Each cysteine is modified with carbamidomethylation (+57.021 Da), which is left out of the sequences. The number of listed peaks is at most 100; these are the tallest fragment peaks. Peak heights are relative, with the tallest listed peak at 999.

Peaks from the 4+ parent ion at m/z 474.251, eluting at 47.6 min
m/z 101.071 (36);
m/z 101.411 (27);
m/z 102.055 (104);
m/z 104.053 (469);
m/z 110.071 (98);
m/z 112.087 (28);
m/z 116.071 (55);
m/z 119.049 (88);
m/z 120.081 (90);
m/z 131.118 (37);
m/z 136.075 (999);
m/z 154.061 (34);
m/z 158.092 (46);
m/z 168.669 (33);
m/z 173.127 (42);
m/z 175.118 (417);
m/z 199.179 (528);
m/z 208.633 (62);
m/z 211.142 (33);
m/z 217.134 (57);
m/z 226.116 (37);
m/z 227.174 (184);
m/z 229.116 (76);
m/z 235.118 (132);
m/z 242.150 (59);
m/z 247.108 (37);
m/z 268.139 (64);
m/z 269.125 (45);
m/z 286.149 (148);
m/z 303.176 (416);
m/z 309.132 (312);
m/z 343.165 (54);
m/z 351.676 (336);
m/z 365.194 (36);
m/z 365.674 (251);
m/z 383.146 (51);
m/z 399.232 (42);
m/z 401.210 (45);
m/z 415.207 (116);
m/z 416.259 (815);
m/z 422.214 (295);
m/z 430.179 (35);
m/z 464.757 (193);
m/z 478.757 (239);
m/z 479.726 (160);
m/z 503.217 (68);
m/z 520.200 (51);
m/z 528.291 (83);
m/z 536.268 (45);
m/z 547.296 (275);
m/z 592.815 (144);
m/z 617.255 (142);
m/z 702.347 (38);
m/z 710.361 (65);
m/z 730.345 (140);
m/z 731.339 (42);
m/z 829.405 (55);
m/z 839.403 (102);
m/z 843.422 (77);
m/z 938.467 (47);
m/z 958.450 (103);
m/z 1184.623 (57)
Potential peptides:
1) LLPHMHNIVEYMLQR (99%)
Modifications: none; Explained intensity: 72%; Backbone bonds with an ion: 10 of 14; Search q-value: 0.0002; From protein: Transportin-1 (TNPO1, Q92973); Order not fixed by the main ion series: P3-H6
Ions assigned: 101.07 Q immonium; 102.06 E immonium; 104.05 M immonium; 110.07 H immonium; 112.09 R-NH3 immonium; 136.08 Y immonium; 158.09 y1-NH3; 175.12 y1; 199.18 a2; 208.63 y3++; 211.14 internal-LP; 227.17 b2; 229.12 internal-VE; 235.12 internal-PH; 242.15 internal-LQ; 286.15 y2-NH3; 303.18 y2; 365.19 b6++; 383.15 internal-MHN; 399.23 y3-NH3; 416.26 y3; 422.21 b7++; 478.76 b8++; 503.22 internal-PHMH; 528.29 b9++; 547.30 y4; 592.82 b10++; 617.26 internal-PHMHN; 710.36 y5; 730.35 internal-PHMHNI; 839.40 y6; 843.42 b7; 938.47 y7; 1184.62 b10

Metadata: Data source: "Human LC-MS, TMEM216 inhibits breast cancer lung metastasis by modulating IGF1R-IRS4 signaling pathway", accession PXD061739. In terms of species, the sample is from Homo sapiens. Sample details: strain: 293FT; material: cells; genotype: Flag-TMEM216 expression; treatment: Flag pull-down, bait TMEM216; extract: anti-Flag affinity eluate, SDS-PAGE gel band. The protease here was trypsin. Spectra were recorded on Q Exactive using HCD fragmentation.